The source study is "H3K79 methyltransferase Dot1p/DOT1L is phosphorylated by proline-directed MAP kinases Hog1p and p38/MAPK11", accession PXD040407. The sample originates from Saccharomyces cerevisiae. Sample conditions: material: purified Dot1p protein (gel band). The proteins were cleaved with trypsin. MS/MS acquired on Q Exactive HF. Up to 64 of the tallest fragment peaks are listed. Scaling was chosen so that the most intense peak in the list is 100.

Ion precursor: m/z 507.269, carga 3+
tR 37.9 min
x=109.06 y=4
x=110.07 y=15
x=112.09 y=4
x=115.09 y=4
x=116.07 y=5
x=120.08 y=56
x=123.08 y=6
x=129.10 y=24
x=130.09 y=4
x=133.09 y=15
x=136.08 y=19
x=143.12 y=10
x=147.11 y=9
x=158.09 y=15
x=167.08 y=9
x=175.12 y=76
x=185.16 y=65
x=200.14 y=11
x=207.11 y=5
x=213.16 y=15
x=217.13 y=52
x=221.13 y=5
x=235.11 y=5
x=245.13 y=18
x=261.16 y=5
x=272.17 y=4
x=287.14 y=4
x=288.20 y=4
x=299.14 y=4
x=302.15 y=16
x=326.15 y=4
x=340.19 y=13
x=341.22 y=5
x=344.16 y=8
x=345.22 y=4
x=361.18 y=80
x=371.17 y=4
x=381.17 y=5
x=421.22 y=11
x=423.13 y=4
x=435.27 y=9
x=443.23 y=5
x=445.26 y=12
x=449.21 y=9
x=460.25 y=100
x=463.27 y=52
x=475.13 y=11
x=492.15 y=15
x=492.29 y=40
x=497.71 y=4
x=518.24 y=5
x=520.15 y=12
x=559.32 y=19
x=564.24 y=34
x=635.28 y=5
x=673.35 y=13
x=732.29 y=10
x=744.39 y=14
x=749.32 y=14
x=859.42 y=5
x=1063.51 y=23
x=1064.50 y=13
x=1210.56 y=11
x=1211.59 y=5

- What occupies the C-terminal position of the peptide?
  Arginine, i.e. R.

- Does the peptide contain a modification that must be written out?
  No, none to report.

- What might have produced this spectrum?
  VIPFGFDANVVGER
Estimated probability: 99%

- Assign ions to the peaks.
  imm. R-NH3 112.09
imm. F 120.08
y1-NH3 158.09
y1 175.12
a2 185.16
b2 213.16
int. PF-CO 217.13
int. PF 245.13
y2-NH3 287.14
int. PFG 302.15
y3-NH3 344.16
y3 361.18
y4-NH3 443.23
int. PFGF 449.21
y4 460.25
y5 559.32
int. PFGFD 564.24
int. PFGFDA 635.28
y7 744.39
y8 859.42
y10 1063.51

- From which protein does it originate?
  Ubiquitin ligase-binding protein BUL1 (BUL1, P48524), residues 483 to 496.

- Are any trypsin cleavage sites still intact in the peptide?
  No missed cleavages.

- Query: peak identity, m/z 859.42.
  The signal at m/z 859.42 corresponds to y8, namely the last 8 residues (DANVVGER), charge 1+.